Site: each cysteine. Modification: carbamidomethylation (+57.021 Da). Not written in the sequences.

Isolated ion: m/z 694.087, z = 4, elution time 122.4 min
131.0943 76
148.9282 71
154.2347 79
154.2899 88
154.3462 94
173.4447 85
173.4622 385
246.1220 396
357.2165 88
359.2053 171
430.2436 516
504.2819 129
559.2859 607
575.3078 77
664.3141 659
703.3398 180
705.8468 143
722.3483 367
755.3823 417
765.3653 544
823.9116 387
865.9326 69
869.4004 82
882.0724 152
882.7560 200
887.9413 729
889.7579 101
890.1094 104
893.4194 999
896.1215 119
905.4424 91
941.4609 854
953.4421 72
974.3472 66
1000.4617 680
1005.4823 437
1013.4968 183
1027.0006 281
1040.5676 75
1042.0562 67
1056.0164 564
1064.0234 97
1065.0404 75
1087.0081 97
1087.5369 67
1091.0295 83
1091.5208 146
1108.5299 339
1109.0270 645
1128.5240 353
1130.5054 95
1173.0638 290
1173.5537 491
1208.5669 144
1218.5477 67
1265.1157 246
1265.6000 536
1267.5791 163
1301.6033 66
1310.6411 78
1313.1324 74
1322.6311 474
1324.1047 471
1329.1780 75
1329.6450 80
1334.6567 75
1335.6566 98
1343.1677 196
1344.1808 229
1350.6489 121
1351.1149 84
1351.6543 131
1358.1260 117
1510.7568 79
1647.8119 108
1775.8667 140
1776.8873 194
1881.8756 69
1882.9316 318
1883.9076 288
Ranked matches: {"LEPFCTQRPYTVHQMFYEALDK": "confident"}
Modifications: only the fixed ones
Formula: C126H185N31O36S2
Theoretical neutral mass: 2772.3040 Da
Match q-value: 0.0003
Source protein: Long-chain-fatty-acid--CoA ligase ACSBG1 (Acsbg1, Q99PU5)
Protein positions: 91-112
Order taken from the database: L1-P3, R8-T11, M15-F16
Peaks accounted for:
mz,ion
131.0943,z1
246.1220,z2
357.2165,c3
359.2053,z3
430.2436,z4
504.2819,c4
559.2859,z5
575.3078,y5
664.3141,c5
705.8468,c11^2
722.3483,z6
755.3823,c12^2
765.3653,c6
823.9116,c13^2
882.0724,c21^3
887.9413,c14^2
893.4194,c7
941.4609,z15^2
1000.4617,z8
1005.4823,z16^2
1027.0006,c16^2
1056.0164,z17^2
1108.5299,c17^2
1109.0270,c17^2 M+1
1128.5240,z9
1173.0638,c18^2
1208.5669,c19^2
1265.1157,c20^2
1322.6311,c21^2
1882.9316,z15+H

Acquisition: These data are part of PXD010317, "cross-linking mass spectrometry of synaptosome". The analysed material came from Mus musculus. The digestion used trypsin. Fragmentation was carried out by ETD, with LTQ Orbitrap Elite as the instrument.